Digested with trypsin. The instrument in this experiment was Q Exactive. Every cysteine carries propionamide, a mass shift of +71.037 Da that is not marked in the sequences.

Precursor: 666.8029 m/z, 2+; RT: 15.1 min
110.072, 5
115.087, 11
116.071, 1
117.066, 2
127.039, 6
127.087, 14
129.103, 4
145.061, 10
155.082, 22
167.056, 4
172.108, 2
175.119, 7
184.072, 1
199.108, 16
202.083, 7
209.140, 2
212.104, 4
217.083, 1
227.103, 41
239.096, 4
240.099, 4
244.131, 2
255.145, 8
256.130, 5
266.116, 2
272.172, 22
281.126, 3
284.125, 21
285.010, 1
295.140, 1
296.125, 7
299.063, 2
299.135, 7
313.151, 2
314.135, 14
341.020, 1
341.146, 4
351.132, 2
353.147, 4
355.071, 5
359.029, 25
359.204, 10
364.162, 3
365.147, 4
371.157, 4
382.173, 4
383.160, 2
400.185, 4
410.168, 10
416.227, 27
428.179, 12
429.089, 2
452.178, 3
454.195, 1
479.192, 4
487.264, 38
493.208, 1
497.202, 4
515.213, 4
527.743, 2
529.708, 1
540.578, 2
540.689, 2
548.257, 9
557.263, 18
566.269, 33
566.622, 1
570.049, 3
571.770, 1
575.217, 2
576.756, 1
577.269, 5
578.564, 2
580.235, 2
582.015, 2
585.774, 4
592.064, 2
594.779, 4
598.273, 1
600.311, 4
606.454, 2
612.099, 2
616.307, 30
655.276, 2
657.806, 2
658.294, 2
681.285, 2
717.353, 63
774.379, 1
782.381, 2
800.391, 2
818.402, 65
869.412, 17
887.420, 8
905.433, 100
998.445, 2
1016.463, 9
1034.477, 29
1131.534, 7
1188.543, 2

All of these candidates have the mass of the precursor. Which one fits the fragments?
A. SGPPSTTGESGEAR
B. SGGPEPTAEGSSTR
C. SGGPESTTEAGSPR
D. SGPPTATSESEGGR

C. Number of matched b and y ions: 4 for A, 11 for B, 19 for C and 4 for D.

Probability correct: 0.99
Peak annotations: 905.433 = y9 | 818.402 = y8 | 717.353 = y7 | 227.103 = internal PE | 487.264 = y5 | 566.269 = y11^2 | 616.307 = y6 | 1034.477 = y10 | 416.227 = y4 | 155.082 = internal GP | 272.172 = y2 | 284.125 = internal GPE | 557.263 = y11-18^2 | 199.108 = internal PE-28 | 127.087 = internal GP-28 | 314.135 = internal PES | 428.179 = b5 | 410.168 = b5-18 | 145.061 = b2 | 359.204 = y3 | 1016.463 = y10-18 | 887.420 = y9-18 | 255.145 = y2-17 | 175.119 = y1 | 1131.534 = y11 | 296.125 = internal PES-18 | 202.083 = b3 | 299.135 = b4 | 341.146 = internal GGPE | 585.774 = y12-18^2 | 594.779 = y12^2 | 515.213 = b6 | 371.157 = internal GPES | 212.104 = internal GGP | 497.202 = b6-18 | 400.185 = a5 | 281.126 = b4-18 | 657.806 = prec-18^2 | 117.066 = a2 | 800.391 = y8-18 | 313.151 = internal AGSP | 266.116 = internal GPE-18 | 1188.543 = y12 | 658.294 = prec-17^2 | 217.083 = internal ES | 184.072 = b3-18